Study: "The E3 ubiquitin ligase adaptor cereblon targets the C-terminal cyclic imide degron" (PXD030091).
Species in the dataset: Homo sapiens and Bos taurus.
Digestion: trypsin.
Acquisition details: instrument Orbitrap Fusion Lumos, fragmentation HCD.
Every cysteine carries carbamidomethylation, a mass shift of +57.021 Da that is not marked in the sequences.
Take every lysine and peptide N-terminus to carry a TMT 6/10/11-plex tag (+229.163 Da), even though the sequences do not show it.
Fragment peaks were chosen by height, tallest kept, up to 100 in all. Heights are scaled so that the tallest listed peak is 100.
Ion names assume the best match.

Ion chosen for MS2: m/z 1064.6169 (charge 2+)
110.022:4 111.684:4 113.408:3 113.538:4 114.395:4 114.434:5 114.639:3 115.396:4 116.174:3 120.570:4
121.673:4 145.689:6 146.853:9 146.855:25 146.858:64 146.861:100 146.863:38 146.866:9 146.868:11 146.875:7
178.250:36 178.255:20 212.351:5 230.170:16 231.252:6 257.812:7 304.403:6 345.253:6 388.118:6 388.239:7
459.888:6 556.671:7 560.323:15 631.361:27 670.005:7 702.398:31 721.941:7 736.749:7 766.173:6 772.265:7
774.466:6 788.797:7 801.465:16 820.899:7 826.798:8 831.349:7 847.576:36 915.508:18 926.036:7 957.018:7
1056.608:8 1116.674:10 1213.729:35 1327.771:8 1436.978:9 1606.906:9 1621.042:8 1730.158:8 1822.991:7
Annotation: y4 at 847.58 | y7 at 1116.67 | y8 at 1213.73 | y9 at 1327.77 | b2 at 388.24 | b4 at 560.32 | b5 at 631.36 | b6 at 702.40 | b7 at 801.47 | b8 at 915.51 | intact tag at 230.17
Best candidate: ASATAAVNPGPDGKGK
P(correct): 99%
Share of listed intensity explained: 28%
Backbone bonds with an ion: 8 of 15
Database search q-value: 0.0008
Protein match: Beta-crystallin B1 (CRYBB1, P07318)